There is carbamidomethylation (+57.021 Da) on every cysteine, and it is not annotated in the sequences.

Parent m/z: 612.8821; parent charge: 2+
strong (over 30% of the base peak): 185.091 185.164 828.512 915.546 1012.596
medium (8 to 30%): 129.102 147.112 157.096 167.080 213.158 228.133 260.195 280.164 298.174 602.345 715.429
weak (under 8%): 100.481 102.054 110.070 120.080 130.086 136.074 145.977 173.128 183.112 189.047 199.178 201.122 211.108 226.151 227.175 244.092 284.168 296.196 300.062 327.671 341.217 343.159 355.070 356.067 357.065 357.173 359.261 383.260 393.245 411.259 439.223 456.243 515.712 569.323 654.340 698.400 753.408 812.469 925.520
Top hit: VLPSIINEVLK
Reliability: 0.99
Mods: none
Molecular formula: C57H101N13O16
Calculated monoisotopic mass: 1223.7489 Da
Mass error: +0.6 ppm
Intensity explained: 88%
Backbone bonds with an ion: 8 of 10
Precursor neutral mass: 1223.750 Da
Residues whose order the peaks leave open: V1-L2, N7-E8
Fragment assignments: Imm-E at 102.054 | y1-H2O at 129.102 | y1-NH3 at 130.086 | y1 at 147.112 | int PS-CO at 157.096 | int PS-H2O at 167.080 | int SI-CO at 173.128 | int SI-H2O at 183.112 | int PS at 185.091 | a2 at 185.164 | int II-CO at 199.178 | int SI at 201.122 | b2 at 213.158 | int II at 227.175 | int IN at 228.133 | int NE at 244.092 | y2 at 260.195 | int LPS-H2O at 280.164 | int LPS at 298.174 | int IIN at 341.217 | int NEV at 343.159 | int INE at 357.173 | y3 at 359.261 | int LPSI at 411.259 | int INEV at 456.243 | y5 at 602.345 | int PSIINE at 654.340 | y6-NH3 at 698.400 | y6 at 715.429 | y7 at 828.512 | y8 at 915.546 | y9 at 1012.596

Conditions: The sample is from Saccharomycopsis capsularis. Experimental condition: strain: CBS7262; material: cells; treatment: sporulation conditions; medium: YM agar; time: 24 days at 25°C. Protease used: trypsin. Spectra were acquired on Q Exactive. Fragments with a clear isotope pattern were recalculated as singly charged ions.